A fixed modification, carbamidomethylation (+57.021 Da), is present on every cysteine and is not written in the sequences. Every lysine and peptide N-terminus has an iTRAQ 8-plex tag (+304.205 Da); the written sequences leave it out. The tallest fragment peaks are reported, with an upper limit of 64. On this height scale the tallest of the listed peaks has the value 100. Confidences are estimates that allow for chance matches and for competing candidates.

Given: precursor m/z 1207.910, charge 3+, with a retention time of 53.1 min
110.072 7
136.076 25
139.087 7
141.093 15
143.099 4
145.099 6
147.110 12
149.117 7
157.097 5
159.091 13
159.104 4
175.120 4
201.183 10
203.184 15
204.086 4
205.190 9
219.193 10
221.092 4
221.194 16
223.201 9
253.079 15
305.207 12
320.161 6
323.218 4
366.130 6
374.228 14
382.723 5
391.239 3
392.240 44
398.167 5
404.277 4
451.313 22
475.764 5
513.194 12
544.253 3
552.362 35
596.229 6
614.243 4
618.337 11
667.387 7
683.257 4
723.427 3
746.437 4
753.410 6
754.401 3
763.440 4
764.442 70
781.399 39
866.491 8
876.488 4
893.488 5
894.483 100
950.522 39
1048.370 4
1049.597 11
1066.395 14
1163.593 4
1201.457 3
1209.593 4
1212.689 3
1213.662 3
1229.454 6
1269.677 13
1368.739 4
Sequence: SPEYIPGDQDTSYSDYMVGYVWPDTK 99%
Mods: only the fixed ones
Theoretical neutral mass: 3620.7119 Da
Cleavage: one end was not made by the enzyme
Matched peaks:
110.072 7 ?
136.076 25 immonium Y
139.087 7 ?
141.093 15 ?
143.099 4 ?
145.099 6 ?
147.110 12 ?
149.117 7 ?
157.097 5 internal VG
159.091 13 immonium W
159.104 4 ?
175.120 4 ?
201.183 10 ?
203.184 15 ?
204.086 4 ?
205.190 9 ?
219.193 10 ?
221.092 4 internal GY
221.194 16 ?
223.201 9 ?
253.079 15 ?
305.207 12 ?
320.161 6 internal VGY
323.218 4 ?
366.130 6 internal YSD
374.228 14 ?
382.723 5 y4++
391.239 3 ?
392.240 44 b1
398.167 5 internal PGDQ
404.277 4 ?
451.313 22 y1
475.764 5 y5++
513.194 12 internal PGDQD
544.253 3 ?
552.362 35 y2
596.229 6 ?
614.243 4 internal PGDQDT
618.337 11 b3
667.387 7 y3
683.257 4 ?
723.427 3 ?
746.437 4 y4-H2O
753.410 6 a4
754.401 3 ?
763.440 4 ?
764.442 70 y4
781.399 39 b4
866.491 8 a5
876.488 4 ?
893.488 5 ?
894.483 100 b5
950.522 39 y5
1048.370 4 ?
1049.597 11 y6
1066.395 14 ?
1163.593 4 b8
1201.457 3 ?
1209.593 4 ?
1212.689 3 ?
1213.662 3 ?
1229.454 6 ?
1269.677 13 y8
1368.739 4 y9

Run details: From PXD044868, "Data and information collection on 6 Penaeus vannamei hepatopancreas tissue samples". This one is from Penaeus vannamei. Protease used: trypsin. Acquisition instrument: Q Exactive HF.